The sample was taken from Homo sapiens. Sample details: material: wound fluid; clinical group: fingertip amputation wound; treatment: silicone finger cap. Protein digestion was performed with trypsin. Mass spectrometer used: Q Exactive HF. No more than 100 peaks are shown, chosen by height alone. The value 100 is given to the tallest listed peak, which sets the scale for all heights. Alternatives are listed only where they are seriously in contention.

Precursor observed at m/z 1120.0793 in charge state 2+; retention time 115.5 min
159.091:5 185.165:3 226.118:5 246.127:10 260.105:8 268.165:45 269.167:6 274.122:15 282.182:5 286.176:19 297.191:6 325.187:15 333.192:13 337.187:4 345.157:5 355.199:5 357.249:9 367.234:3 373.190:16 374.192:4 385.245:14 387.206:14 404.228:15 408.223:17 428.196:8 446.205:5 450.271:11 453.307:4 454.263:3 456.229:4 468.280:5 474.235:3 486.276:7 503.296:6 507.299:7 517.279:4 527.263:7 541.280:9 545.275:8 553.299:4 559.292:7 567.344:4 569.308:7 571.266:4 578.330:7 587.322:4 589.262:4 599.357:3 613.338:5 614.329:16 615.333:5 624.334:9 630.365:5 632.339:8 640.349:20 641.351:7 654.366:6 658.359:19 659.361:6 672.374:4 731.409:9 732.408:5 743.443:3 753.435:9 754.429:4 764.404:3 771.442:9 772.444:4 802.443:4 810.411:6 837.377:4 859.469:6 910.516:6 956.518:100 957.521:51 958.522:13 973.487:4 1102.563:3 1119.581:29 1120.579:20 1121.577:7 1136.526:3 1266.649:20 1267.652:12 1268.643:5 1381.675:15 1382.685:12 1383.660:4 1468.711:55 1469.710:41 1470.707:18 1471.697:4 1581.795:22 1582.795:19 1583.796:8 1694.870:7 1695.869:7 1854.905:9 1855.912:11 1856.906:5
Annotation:
333.192 y2
404.228 y3
503.296 y4
632.339 y5
731.409 y6
802.443 y7
859.469 y8
956.518 y9
1266.649 y11
1381.675 y12
1468.711 y13
1581.795 y14
1694.870 y15
1854.905 y16
286.176 b3
385.245 b4
545.275 b5
658.359 b6
771.442 b7
387.206 y3-NH3
486.276 y4-NH3
614.329 y5-H2O
268.165 b3-H2O
367.234 b4-H2O
527.263 b5-H2O
640.349 b6-H2O
753.435 b7-H2O
1102.563 b10-H2O
357.249 a4
517.279 a5
630.365 a6
743.443 a7
226.118 int. PGA
246.127 int. C[Carbamidomethyl]L-CO
260.105 int. VC[Carbamidomethyl]
274.122 int. C[Carbamidomethyl]L
325.187 int. PGAV
373.190 int. LVC[Carbamidomethyl]
474.235 int. TLVC[Carbamidomethyl]
553.299 int. PGAVT[Formyl]V
159.091 W immonium
269.167 b3-H2O+i
374.192 int. LVC[Carbamidomethyl]+i
615.333 y5-H2O+i
641.351 b6-H2O+i
659.361 b6+i
732.408 y6+i
772.444 b7+i
957.521 y9+i
958.522 y9+2i
1267.652 y11+i
1382.685 y12+i
1469.710 y13+i
1470.707 y13+2i
1582.795 y14+i
1583.796 y14+2i
1695.869 y15+i
1855.912 y16+i
1856.906 y16+2i
Peptide: ATLVC[Carbamidomethyl]LISDFYPGAVT[Formyl]VAWK
Reliability: 90%
Elemental formula: C105H159N23O29S; Monoisotopic mass: 2238.1395 Da; Precursor error: +2.0 ppm; Bonds covered: 15 of 19; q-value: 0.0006; Neutral mass: 2238.144 Da; Residues the ladder does not order: A1-L3, F10-Y11, W19-K20